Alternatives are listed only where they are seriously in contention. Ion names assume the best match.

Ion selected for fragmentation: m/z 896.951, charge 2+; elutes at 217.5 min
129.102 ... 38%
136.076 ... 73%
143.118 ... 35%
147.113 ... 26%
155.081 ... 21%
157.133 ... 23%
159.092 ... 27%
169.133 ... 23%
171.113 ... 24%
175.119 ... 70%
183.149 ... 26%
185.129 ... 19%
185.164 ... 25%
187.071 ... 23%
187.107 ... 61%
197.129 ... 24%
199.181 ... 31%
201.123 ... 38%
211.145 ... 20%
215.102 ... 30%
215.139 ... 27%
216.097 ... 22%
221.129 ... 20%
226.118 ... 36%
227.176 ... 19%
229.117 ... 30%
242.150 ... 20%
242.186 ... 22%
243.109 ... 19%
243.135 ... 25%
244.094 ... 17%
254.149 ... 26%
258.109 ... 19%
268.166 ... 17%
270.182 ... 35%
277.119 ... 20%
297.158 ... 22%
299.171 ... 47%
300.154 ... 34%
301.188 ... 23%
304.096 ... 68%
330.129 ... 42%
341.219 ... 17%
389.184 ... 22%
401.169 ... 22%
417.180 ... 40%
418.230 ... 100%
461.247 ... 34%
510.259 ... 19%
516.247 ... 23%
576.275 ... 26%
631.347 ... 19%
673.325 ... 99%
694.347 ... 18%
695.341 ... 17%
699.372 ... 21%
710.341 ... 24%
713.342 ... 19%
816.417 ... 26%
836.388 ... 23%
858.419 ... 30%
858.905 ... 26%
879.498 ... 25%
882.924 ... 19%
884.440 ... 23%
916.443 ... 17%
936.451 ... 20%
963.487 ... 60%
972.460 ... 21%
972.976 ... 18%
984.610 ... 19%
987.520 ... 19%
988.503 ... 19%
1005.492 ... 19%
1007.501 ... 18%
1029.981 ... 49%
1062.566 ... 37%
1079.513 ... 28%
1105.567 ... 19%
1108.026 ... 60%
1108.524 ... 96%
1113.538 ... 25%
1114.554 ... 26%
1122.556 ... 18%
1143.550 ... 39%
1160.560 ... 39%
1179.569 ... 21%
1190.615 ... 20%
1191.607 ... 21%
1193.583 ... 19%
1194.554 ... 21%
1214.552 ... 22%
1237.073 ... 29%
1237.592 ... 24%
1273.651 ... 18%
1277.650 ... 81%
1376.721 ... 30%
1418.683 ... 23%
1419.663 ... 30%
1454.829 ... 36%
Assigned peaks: 175.119 -> y1 +R | 816.417 -> y7 | 963.487 -> y8 +F | 1062.566 -> y9 +V | 1190.615 -> y10 +Q | 1277.650 -> y11 +S | 1376.721 -> y12 +V | 304.096 -> b3 +DMG | 417.180 -> b4 +L | 516.247 -> b5 +V | 389.184 -> a4
Rank 1: DMGLVSQVFDQDVLAR (confidence 99%)
Molecular formula: C77H125N21O26S | Backbone bonds with an ion: 8 of 15 | Observed mass: 1791.887 Da | Order not shown by the fragments: D1-G3, D10-A15

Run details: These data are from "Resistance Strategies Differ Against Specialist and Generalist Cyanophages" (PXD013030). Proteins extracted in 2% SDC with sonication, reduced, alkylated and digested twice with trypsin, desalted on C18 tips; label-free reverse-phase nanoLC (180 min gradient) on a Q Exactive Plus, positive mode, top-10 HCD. Sample details: organism: Synechococcus; treatment: cyanophage infection. The proteins were cleaved with trypsin. The data were collected using HCD fragmentation.